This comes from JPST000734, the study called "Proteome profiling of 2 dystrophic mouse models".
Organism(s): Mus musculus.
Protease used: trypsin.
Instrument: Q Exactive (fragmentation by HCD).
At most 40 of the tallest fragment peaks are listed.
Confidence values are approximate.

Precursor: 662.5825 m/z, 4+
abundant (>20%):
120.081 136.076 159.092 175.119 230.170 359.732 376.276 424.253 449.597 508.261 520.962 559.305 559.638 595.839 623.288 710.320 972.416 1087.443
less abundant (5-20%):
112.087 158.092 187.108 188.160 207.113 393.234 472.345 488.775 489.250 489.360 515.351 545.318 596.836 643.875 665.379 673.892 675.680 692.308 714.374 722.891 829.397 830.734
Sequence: [+229.1629]-YDDSFDDVDRTLEEWK[+229.1629]R
Chance of being right: 0.99
Calculated mass: 2646.2968 Da; Matched intensity: 86%; Cleavages seen: 13 of 16; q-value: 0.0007; Protein match: Mitogen-activated protein kinase 12 (Mapk12, O08911); Location: 326-342; Protein's organism: Mus musculus
Matched peaks: 230.17 = intact tag; 623.29 = b3; 120.08 = immonium F; 175.12 = y1; 449.60 = y8+++; 359.73 = y3++; 520.96 = y10+++; 710.32 = b4; 424.25 = y4++; 559.64 = y11+++ isotope; 508.26 = b2; 136.08 = immonium Y; 559.31 = y11+++; 972.42 = b6; 1087.44 = b7; 595.84 = y7++; 159.09 = immonium W; 675.68 = y14+++; 393.23 = b1; 515.35 = y2-NH3; 692.31 = b4-H2O; 722.89 = y9-NH3++; 158.09 = y1-NH3; 665.38 = y8-NH3++; 112.09 = immonium R-NH3; 488.78 = y5++; 545.32 = y6++; 673.89 = y8++